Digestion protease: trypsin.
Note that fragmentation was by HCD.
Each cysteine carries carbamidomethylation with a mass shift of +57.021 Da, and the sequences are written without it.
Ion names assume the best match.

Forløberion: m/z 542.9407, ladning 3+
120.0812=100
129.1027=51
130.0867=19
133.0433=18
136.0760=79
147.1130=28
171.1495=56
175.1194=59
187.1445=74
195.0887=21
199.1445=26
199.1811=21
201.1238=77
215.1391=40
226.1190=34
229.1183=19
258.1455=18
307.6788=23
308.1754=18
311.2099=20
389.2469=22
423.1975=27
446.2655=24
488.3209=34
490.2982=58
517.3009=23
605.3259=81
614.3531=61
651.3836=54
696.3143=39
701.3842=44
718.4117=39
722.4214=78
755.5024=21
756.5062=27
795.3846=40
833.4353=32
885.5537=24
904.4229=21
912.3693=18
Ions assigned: y1 +K at 147.1130; y4 +GIE at 446.2655; y5 +A at 517.3009; y6 +P at 614.3531; y6²⁺ at 307.6788; y7 +S at 701.3842; b2 +DL at 229.1183; b4 +GH at 423.1975; b6 +IC at 696.3143; b7 +V at 795.3846; y1-H2O at 129.1027; y1-NH3 at 130.0867; a2 at 201.1238; a3 at 258.1455; internal-PAG at 226.1190; imm. C(cam) at 133.0433
First choice: DLGHICVMSPAGIEK
Confidence: 0.99
Chemical formula: C69H115N19O22S2; Calculated monoisotopic mass: 1625.7905 Da; Mass error: +6.0 ppm; Matched intensity: 35%; Backbone bonds with an ion: 9 of 14; Measured neutral mass: 1625.800 Da; Order taken from the database: D1-L2, G3-H4, I5-C6, G12-E14